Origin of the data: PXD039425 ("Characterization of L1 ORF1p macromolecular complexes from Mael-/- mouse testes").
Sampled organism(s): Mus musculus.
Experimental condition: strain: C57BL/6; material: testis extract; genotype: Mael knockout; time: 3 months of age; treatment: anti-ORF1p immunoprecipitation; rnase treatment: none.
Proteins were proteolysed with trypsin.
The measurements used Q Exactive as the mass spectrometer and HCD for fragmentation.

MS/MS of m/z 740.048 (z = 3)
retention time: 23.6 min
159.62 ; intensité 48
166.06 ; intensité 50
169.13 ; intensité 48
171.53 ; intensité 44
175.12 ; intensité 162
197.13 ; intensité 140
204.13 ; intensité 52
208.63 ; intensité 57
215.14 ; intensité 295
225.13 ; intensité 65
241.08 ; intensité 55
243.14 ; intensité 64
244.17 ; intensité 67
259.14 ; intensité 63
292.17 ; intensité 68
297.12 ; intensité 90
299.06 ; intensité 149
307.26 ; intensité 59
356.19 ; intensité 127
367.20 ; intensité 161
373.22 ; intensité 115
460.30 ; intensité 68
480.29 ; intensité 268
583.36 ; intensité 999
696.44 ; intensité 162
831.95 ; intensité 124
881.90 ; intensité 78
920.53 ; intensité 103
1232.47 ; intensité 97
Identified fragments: {"y1 +R": 175.12, "y3 +PT": 373.22, "y5 +PL": 583.36, "y6 +I": 696.44, "y8 +SH": 920.53, "y15^2": 831.95, "b2 +EI": 243.14, "y2-17": 259.14, "y3-17": 356.19, "b2-18": 225.13, "a2": 215.14}
Call: EIGQQGQENADKSHIPLPTR - 90%
Formula: C93H152N30O33
Matched intensity: 59%
Cleavages seen: 7 of 19
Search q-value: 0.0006
Measured neutral mass: 2217.122 Da